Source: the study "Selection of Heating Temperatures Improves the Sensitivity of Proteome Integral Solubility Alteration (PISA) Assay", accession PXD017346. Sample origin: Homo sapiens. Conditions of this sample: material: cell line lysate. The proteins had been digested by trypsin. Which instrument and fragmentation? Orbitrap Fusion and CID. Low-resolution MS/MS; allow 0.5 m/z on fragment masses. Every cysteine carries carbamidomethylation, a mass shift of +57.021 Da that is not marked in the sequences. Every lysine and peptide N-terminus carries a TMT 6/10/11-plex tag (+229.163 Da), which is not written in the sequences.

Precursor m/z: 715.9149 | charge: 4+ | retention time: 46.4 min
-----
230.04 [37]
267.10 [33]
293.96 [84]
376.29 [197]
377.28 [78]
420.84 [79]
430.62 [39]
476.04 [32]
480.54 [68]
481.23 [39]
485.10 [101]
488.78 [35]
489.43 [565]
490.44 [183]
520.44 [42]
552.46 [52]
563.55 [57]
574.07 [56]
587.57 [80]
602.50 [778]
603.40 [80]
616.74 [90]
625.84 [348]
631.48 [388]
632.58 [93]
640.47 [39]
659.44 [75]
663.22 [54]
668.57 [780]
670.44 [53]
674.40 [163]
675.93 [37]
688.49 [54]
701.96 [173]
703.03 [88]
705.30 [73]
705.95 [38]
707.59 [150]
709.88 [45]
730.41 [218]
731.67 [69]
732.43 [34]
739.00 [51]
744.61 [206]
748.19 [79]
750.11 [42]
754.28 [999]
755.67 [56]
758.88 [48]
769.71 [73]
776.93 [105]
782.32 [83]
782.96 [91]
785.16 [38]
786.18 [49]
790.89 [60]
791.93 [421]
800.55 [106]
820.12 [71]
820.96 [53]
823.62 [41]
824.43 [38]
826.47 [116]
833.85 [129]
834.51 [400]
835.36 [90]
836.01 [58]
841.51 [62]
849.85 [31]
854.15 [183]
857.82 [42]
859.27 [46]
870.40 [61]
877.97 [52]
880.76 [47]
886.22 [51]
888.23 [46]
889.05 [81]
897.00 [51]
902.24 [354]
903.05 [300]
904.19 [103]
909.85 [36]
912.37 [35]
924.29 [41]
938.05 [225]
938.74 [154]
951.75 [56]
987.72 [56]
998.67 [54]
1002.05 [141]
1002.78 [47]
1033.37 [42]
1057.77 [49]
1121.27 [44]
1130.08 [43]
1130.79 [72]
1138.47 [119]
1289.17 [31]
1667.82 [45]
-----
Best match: KPLYWDLYEHAQQQLLK 99%
PTMs: only the fixed ones | Calculated monoisotopic mass: 2859.6256 Da | Share of listed intensity explained: 38% | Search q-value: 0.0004 | From protein: Docking protein 1 (DOK1, Q99704) | Residues: 334-350 | Stretches of unproven order: P2-D6, L7-E9
Explained peaks: 376.29 [y1+] | 489.43 [y2+] | 490.44 [y2+ iso1] | 587.57 [b1+] | 602.50 [y3+] | 603.40 [y3+ iso1] | 625.84 [b11+++] | 631.48 [b6++] | 668.57 [b12+++] | 730.41 [y4+] | 800.55 [y11++] | 833.85 [b9++] | 902.24 [b10++] | 938.05 [b11++] | 1002.05 [b12++] | 1057.77 [y7+]